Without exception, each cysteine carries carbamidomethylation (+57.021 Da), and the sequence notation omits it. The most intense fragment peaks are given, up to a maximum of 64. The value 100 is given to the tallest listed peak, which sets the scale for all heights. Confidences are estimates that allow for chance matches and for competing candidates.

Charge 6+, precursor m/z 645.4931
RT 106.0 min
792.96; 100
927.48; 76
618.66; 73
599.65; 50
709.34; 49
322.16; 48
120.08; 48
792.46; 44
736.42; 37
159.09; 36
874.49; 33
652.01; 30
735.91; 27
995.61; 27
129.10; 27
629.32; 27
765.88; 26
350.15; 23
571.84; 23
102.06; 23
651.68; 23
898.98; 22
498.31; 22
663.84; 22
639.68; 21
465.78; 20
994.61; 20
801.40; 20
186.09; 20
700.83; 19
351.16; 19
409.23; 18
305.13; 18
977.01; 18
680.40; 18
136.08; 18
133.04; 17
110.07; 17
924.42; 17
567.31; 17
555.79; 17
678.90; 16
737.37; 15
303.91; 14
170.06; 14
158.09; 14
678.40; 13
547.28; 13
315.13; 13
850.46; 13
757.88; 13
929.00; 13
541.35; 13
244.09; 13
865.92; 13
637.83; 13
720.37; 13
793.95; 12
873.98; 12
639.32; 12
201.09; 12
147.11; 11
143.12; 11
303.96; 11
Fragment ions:
| m/z | ion |
|---|---|
| 147.11 | y1 +K |
| 567.31 | y5 |
| 680.40 | y6 +L |
| 409.23 | y7^2+ +H |
| 465.78 | y8^2+ +I |
| 898.98 | y16^2+ |
| 599.65 | y16^3+ |
| 927.48 | y17^2+ +G |
| 618.66 | y17^3+ |
| 977.01 | y18^2+ +V |
| 651.68 | y18^3+ |
| 186.09 | b2 +QG |
| 555.79 | b10^2+ |
| 629.32 | b11^2+ +F |
| 709.34 | b12^2+ +C |
| 765.88 | b13^2+ +L |
| 801.40 | b14^2+ +A |
| 865.92 | b15^2+ +E |
| 129.10 | y1-H2O |
| 547.28 | b10-NH3^2+ |
| 700.83 | b12-NH3^2+ |
| 158.09 | a2 |
| 201.09 | int AE |
| 244.09 | int EN |
| 315.13 | int AEN |
| 102.06 | imm. E |
| 110.07 | imm. H |
| 120.08 | imm. F |
| 133.04 | imm. C(cam) |
| 136.08 | imm. Y |
| 652.01 | y18^3+ 13C |
Rank 1: QGFKDNLHAVFCLAENAVGPNATRPDDIHLLYSGK, strong
Modifications: only the fixed ones | Elemental formula: C171H263N49O52S | Error: -0.3 ppm | Intensity explained: 51% | Bond coverage: 15 of 34 | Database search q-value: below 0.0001 | Protein: Probable aminopeptidase NPEPL1 (Npepl1, Q6NSR8) | Neutral mass: 3866.915 Da | Order not fixed by the main ion series: Q1-G2, F3-V10, N16-A17, P20-D27, L31-G34

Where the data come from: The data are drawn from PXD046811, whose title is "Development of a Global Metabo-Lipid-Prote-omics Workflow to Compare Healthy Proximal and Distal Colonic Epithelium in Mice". Taxonomy: Mus musculus. The sample: genotype: wild type; health: healthy. Digest: trypsin. Acquired on Q Exactive HF-X with HCD.